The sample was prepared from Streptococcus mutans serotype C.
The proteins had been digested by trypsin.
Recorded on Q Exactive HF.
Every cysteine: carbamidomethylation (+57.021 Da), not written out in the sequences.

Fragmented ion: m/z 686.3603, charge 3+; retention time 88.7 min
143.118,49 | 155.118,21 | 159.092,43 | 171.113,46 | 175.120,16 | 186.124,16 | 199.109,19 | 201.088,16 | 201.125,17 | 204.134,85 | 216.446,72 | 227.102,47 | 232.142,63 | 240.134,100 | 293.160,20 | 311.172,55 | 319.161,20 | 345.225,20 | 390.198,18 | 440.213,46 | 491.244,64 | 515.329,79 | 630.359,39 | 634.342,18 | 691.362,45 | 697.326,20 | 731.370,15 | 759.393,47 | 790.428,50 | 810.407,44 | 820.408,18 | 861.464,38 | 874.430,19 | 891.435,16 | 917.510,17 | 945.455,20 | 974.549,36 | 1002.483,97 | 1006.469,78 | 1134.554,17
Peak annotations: 159.09 [imm W] | 186.12 [y2-H2O] | 201.09 [int(AE)] | 201.13 [int(TV)] | 204.13 [y2] | 240.13 [b2] | 293.16 [b3-H2O] | 311.17 [b3] | 319.16 [y3] | 390.20 [y4] | 440.21 [b4] | 491.24 [y5] | 691.36 [y7] | 697.33 [b6] | 810.41 [b7] | 820.41 [y8] | 891.44 [y9] | 1006.47 [y10] | 1134.55 [y11]
Proposed peptide: (-17.03)-QKAEWALLKDAETVTADGK (fairly high, 90%)
Modified residues: cyclisation to pyroglutamate on the N-terminus
Formula: C91H145N23O31
Calculated monoisotopic mass: 2056.0477 Da
Explained intensity: 47%
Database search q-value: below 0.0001
Organism: Streptococcus mutans
Observed mass: 2056.059 Da
Order not shown by the fragments: Q1-K2, W5-A6, T13-V14, G18-K19